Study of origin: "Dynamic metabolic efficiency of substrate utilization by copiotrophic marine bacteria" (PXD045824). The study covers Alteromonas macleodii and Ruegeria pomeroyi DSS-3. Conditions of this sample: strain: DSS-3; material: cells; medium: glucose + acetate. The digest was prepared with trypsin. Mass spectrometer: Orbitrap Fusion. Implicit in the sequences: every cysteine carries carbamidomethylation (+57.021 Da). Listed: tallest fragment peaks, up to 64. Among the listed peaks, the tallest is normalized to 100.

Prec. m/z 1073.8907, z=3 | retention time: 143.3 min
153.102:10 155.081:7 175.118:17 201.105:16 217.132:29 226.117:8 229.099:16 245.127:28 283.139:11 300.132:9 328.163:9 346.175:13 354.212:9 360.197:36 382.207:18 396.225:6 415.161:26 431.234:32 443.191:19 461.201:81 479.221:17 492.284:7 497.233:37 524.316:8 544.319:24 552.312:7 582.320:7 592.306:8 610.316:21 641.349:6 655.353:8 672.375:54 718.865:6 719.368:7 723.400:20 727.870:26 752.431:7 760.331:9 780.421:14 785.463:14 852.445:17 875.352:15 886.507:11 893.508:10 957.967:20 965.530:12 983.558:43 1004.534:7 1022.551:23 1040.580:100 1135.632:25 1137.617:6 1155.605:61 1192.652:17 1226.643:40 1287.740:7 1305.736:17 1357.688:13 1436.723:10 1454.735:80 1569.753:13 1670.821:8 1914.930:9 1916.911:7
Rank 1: GLPGAGVDIIELGLPFTDPMADGPTIQLAGQR
Confidence: 99%
Chemical formula: C143H231N37O45S | Theoretical neutral mass: 3218.6645 Da | Precursor error: -4.4 ppm | Backbone bonds with an ion: 23 of 31 | Protein: Tryptophan synthase alpha chain (trpA, Q5LV87) | Residues: 39-70 | Precursor neutral mass: 3218.650 Da
Assignments:
175.118 y1
360.197 y3
431.234 y4
544.319 y5
672.375 y6
785.463 y7
886.507 y8
983.558 y9
492.284 y9++
1040.580 y10
1155.605 y11
1226.643 y12
1357.688 y13
1454.735 y14
727.870 y14++
1569.753 y15
1670.821 y16
1914.930 y18
957.967 y18++
396.225 b5
552.312 b7
780.421 b9
893.508 b10
1022.551 b11
1135.632 b12
1192.652 b13
1305.736 b14
655.353 y6-NH3
1436.723 y14-H2O
718.865 y14-H2O++
153.102 b2-H2O
1004.534 b11-H2O
524.316 a7
752.431 a9
155.081 PG internal
201.105 PM-CO internal
217.132 PF-CO internal
226.117 PGA internal
229.099 PM internal
245.127 PF internal
283.139 PGAG internal
328.163 PFT-H2O internal
346.175 PFT internal
382.207 PGAGV internal
415.161 DPMA internal
461.201 PFTD internal
497.233 PGAGVD internal
719.368 y14-H2O++ isotope